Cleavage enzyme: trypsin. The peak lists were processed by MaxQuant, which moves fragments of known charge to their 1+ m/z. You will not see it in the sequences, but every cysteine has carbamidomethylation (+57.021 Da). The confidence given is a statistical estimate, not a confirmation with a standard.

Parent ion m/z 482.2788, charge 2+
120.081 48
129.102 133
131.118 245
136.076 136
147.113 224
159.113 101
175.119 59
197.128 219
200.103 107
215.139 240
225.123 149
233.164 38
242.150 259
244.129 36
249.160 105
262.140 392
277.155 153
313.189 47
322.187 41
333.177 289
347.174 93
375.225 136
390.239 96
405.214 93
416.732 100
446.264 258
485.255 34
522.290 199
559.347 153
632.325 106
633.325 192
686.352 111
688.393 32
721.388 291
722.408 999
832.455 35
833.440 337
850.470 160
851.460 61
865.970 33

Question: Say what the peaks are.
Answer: 129.102 -> y_1-H2O+, 136.076 -> imm. Y, 147.113 -> y_1+, 225.123 -> b_2-NH3+, 242.150 -> b_2+, 244.129 -> y_2-H2O+, 249.160 -> internal YL-CO, 262.140 -> y_2+, 277.155 -> internal YL, 333.177 -> y_3+, 390.239 -> internal YLL, 405.214 -> b_3+, 416.732 -> y_7-H2O++, 446.264 -> y_4+, 559.347 -> y_5+, 722.408 -> y_6+, 832.455 -> y_7-H2O+, 833.440 -> y_7-NH3+, 850.470 -> y_7+

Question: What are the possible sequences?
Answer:
* IQYLLADK	confident, 99%

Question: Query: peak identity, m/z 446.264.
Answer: Ion: y_4+. m/z: 446.264. Corresponds to the last 4 residues (LADK), charge 1+.

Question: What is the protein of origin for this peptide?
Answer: Phospholipid-transporting ATPase (LOC113492942, A0A7E5VE08, Trichoplusia ni), residues 383 to 390.

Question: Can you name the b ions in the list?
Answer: b2 and b3.

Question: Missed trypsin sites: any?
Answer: There are none.